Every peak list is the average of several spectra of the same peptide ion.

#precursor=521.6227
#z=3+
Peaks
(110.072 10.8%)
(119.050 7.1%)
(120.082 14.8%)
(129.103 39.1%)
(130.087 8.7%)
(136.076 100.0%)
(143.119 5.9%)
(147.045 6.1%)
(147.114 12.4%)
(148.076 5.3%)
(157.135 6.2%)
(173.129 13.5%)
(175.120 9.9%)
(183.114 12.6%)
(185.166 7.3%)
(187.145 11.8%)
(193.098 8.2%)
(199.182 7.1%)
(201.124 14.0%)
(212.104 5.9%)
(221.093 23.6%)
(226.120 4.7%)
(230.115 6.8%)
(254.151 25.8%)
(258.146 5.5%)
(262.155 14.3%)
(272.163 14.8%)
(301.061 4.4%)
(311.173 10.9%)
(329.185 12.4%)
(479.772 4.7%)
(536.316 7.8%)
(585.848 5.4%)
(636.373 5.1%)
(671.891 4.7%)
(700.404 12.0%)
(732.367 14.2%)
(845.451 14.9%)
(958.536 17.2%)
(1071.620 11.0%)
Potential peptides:
* YGATVILLGRNEEK (0.99)
Modified residues: none | Intensity explained: 76% | Cleavages seen: 9 of 13 | Protein's organism: Escherichia coli
Marked peaks:
129.103: y1-H2O+
130.087: y1-NH3+
136.076: imm(Y)
147.114: y1+
173.129: int. TV-CO
183.114: int. TV-H2O
193.098: a2+
201.124: int. TV
212.104: int. GAT-H2O
221.093: b2+
230.115: int. GAT
254.151: int. ATV-H2O
258.146: y2-H2O+
272.163: int. ATV
329.185: int. GATV
479.772: y8++
536.316: y9++
585.848: y10++
636.373: y11++
671.891: y12++
700.404: y13++
732.367: y6+
845.451: y7+
958.536: y8+
1071.620: y9+

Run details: The specimen is from Escherichia coli. The fragments were produced by HCD.